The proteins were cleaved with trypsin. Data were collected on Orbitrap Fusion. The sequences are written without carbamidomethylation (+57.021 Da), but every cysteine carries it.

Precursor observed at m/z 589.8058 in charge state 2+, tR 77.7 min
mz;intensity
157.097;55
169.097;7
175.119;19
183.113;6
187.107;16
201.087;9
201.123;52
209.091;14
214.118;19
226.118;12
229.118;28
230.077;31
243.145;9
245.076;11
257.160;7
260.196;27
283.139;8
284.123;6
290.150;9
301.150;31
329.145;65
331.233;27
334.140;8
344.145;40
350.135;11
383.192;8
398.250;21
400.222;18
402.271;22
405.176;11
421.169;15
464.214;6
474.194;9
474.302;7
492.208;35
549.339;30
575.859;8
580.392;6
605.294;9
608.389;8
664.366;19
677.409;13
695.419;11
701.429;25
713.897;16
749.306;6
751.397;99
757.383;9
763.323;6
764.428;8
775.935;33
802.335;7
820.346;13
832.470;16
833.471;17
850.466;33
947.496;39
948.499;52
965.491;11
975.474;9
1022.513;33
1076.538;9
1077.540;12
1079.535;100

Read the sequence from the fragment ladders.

With m/z 589.8058 and charge 2+, the precursor has a neutral mass of 1177.597 Da.

y series from the C-terminal end, starting value H2O + H+ (19.018):
y2 260.196: +241.178 = maybe K + L/I; order not shown
y3 331.233: +71.037 = A
y4 402.271: +71.038 = A
y5 549.339: +147.068 = F
y6 664.366: +115.027 = D
y7 751.397: +87.031 = S
y8 850.466: +99.069 = V
y9 965.491: +115.025 = D
y10 1022.513: +57.022 = G
y11 1079.535: +57.022 = G
Between the last y ion and the whole peptide (MH+): 99.07 = V

Starting from a proton (1.007), the b series reads from the N-terminus:
b 157.097: +156.090 = maybe R, or G + V; order not shown
b 214.118: +57.021 = G
b 329.145: +115.027 = D

Result: VGGDVSDFAA[241.178 Da], incomplete where a mass is shown.

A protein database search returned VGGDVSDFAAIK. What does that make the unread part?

IK weighs 241.179, for the gap of 241.178.
Its calculated mass is 1177.598 Da, and the precursor gives 1177.597.

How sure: firm, 99%
Fragment ions:
b2	157.097
internal VS-H2O	169.097
internal VS	187.107
b3	214.118
internal GGD	230.077
y2	260.196
internal FAA	290.150
a4	301.150
b4	329.145
y3	331.233
internal DFA	334.140
internal SDF	350.135
y4	402.271
internal DFAA	405.176
internal SDFA	421.169
y5	549.339
y6	664.366
y7	751.397
y8	850.466
y9	965.491
y10	1022.513
y11	1079.535